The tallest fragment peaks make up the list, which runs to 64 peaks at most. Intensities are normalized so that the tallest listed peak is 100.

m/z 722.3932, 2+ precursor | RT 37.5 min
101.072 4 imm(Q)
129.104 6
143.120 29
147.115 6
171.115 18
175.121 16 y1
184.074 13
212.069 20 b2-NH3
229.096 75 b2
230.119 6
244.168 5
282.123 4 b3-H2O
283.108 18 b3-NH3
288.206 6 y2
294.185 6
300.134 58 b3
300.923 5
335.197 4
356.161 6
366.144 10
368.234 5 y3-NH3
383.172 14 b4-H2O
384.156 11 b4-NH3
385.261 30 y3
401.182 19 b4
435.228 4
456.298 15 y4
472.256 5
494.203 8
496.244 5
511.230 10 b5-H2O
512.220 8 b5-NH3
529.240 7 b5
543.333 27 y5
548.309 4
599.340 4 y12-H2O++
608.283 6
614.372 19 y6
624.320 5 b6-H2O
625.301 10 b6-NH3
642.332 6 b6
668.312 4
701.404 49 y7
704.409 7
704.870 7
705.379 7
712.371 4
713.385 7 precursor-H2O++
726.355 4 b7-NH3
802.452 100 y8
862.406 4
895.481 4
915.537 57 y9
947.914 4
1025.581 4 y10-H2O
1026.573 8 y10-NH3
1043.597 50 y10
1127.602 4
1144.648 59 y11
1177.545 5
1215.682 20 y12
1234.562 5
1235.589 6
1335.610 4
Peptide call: NNATQLTSASAPIR
Est. probability: 99%
Runners-up: none in contention
Modifications: none; Chemical formula: C59H102N20O22; Monoisotopic mass: 1442.7478 Da; Mass error: +16.7 ppm; Intensity explained: 78%; Cleavages seen: 12 of 13; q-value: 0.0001; Protein: Chemotaxis protein (C122C_1396, A0A9Q3SXC0); Location: 70-83; Protein's organism: Leuconostoc gasicomitatum; Order not fixed by the main ion series: none

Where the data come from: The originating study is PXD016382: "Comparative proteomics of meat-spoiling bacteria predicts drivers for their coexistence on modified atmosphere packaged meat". Sample details: material: bacterial cells; medium: meat simulation medium; time: exponential growth phase. The protease used was trypsin. The measurements used Q Exactive HF-X as the mass spectrometer and HCD for fragmentation.